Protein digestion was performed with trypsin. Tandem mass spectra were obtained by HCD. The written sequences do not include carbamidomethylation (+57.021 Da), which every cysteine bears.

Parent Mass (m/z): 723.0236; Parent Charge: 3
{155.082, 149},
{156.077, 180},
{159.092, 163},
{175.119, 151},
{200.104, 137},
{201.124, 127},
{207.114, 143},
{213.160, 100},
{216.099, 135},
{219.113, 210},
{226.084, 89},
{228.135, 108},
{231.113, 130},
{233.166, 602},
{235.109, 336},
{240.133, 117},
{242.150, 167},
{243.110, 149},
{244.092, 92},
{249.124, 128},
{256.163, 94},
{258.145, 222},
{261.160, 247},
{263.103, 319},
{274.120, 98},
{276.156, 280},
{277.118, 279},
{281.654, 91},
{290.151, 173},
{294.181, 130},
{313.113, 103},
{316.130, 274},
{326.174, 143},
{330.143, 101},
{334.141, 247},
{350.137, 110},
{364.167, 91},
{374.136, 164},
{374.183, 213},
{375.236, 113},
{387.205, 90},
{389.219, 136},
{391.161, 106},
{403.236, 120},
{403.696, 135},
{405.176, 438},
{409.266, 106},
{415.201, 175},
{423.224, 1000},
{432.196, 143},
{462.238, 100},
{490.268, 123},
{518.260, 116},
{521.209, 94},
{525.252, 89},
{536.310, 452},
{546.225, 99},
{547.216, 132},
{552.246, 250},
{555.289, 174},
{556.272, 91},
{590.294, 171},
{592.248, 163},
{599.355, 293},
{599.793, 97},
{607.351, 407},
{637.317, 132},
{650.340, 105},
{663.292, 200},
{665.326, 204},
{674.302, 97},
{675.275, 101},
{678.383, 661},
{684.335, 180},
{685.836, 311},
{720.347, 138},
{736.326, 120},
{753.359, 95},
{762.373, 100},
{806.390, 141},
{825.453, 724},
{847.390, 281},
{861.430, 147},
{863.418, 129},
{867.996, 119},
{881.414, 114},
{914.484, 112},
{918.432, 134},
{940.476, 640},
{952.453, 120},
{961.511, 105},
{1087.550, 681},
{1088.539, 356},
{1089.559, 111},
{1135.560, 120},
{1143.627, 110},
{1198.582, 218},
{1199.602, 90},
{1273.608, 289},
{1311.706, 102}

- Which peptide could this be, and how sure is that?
  FLQNSFSGAQFDFAAIFEK
Estimated probability: 0.99

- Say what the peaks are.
  423.224 y3+, 825.453 y7+, 1087.550 y9+, 678.383 y6+, 940.476 y8+, 233.166 a2+, 536.310 y4+, 405.176 DFAA internal, 607.351 y5+, 276.156 y2+, 261.160 b2+, 334.141 DFA internal, 258.145 y2-H2O+, 1198.582 y10-NH3+, 290.151 FAA internal, 590.294 b5+, 806.390 b7-H2O+, 389.219 b3+, 216.099 SGA internal, 403.236 FAAI internal, 952.453 b9+, 881.414 b8+, 391.161 QFD internal, 330.143 QNS internal, 599.793 y10-NH3++

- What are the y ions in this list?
  y2, y3, y4, y5, y6, y7, y8 and y9.